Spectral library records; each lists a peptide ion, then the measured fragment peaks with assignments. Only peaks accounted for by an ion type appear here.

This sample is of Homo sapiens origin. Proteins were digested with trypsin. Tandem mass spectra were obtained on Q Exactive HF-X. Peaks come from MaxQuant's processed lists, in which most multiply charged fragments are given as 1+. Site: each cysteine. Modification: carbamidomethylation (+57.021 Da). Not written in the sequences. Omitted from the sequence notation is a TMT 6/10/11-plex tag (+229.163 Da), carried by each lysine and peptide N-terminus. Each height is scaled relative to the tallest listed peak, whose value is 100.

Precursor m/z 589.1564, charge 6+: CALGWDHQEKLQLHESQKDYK
101.071	6	Q immonium
110.072	100	H immonium
136.076	13	Y immonium
159.092	37	W immonium
230.171	58	cleaved tag
253.094	9	internal DH
362.207	5	a1
376.277	25	y1
390.202	32	b1
433.244	12	a2
461.239	42	b2
487.311	6	internal EK
574.321	16	b3
631.346	30	b4
654.369	8	y3
669.378	6	y7-18^2
728.452	5	internal QEKL
817.427	5	b5
932.453	20	b6
1011.627	12	y4
1069.514	7	b7
1139.686	6	y5
1197.573	7	b8
1226.719	46	y6
1326.617	5	b9
1355.761	41	y7
1492.823	25	y8
1683.874	15	b10
1796.958	19	b11
1897.020	7	a12
1908.004	6	b12-17
1925.016	31	b12
2038.100	6	b13
2443.384	12	y14-18
2461.417	6	y14
2598.470	11	y15
Probability: 99%

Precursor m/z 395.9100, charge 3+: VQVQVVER
101.071	16	Q immonium
112.087	14	R-17 immonium
158.093	16	y1-17
175.119	63	y1
230.171	53	cleaved tag
287.136	11	y2-17
301.244	18	a1
304.162	11	y2
329.239	57	b1
403.231	30	y3
429.303	9	a2
457.298	100	b2
502.300	38	y4
528.372	9	a3
556.367	17	b3
613.331	18	y5-17
630.359	9	y5
684.426	7	b4
Probability: 99%